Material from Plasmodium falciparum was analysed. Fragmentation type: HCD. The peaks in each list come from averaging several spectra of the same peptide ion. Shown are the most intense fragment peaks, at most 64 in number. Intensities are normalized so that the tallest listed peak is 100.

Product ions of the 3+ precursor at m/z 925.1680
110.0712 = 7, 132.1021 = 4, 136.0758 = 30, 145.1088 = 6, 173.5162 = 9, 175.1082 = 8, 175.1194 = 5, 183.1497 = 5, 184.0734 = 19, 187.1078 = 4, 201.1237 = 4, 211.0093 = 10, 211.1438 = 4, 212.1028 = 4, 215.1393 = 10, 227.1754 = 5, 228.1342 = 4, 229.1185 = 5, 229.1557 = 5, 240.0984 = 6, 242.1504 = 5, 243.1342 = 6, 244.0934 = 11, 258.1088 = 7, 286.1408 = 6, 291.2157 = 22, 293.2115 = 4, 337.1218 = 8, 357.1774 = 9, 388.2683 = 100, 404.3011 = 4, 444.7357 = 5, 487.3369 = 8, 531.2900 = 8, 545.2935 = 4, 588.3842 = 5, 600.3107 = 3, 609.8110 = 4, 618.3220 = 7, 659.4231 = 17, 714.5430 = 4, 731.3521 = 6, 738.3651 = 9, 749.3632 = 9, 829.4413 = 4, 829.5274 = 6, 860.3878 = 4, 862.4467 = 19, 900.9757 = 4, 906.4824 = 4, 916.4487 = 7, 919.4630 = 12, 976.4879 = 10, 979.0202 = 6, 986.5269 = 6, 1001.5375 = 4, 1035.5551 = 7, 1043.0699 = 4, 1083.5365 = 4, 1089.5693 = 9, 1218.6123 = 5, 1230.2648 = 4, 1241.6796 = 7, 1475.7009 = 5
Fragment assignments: 291.2157 y1+, 388.2683 y2+, 487.3369 y3+, 588.3842 y4+, 659.4231 y5+, 829.5274 y7+, 531.2900 b4+, 618.3220 b5+, 749.3632 b6+, 862.4467 b7+, 919.4630 b8+, 976.4879 b9+, 1089.5693 b10+, 1218.6123 b11+, 600.3107 b5-H2O+, 731.3521 b6-H2O+, 201.1237 internal SL, 215.1393 internal LE-CO, 228.1342 internal LGG, 229.1185 internal LD, 240.0984 internal EQ-H2O, 242.1504 internal LQ, 243.1342 internal LE, 244.0934 internal QD, 258.1088 internal EQ, 286.1408 internal DLG, 357.1774 internal LQD, 145.1088 whole tag
Interpretation: [+144.1021]-ASLDSMLGGLEQELQDLGIATVPK[+144.1021]
Certainty: almost certain
Other contenders: none close
Modifications: an iTRAQ 4-plex tag on the N-terminus and an iTRAQ 4-plex tag on K24; Elemental formula: C115[13C]6H205N29[15N]2O40S; Intensity explained: 59%; Bonds covered: 14 of 23; Order taken from the database: A1-D4, Q12-L17, G18-I19